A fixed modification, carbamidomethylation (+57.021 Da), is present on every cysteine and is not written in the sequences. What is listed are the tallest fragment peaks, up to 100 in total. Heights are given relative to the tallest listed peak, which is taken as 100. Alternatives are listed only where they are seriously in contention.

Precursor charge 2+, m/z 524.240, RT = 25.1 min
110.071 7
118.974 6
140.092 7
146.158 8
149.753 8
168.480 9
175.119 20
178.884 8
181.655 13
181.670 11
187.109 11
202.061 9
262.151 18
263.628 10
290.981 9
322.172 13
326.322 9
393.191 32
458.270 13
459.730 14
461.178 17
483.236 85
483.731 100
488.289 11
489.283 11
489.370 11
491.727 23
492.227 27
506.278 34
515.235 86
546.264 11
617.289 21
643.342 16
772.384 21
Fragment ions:
175.119,y1
262.151,y2
393.191,y3
506.278,y4
643.342,y5
322.172,y5^2+
772.384,y6
515.235,p-H2O^2+
110.071,imm. H
Best match: QM[Oxidation]EHIMSR - almost certain
Modified residues: oxidation on M2; Formula: C41H70N14O14S2; Theoretical neutral mass: 1046.4637 Da; Explained intensity: 35%; Bond coverage: 6 of 7; Protein's organism: Mycobacterium tuberculosis

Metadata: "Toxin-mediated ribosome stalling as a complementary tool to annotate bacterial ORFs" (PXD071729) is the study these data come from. Organism(s): Mycobacterium tuberculosis H37Rv. Digested with trypsin. What were the spectra measured on? Orbitrap Eclipse.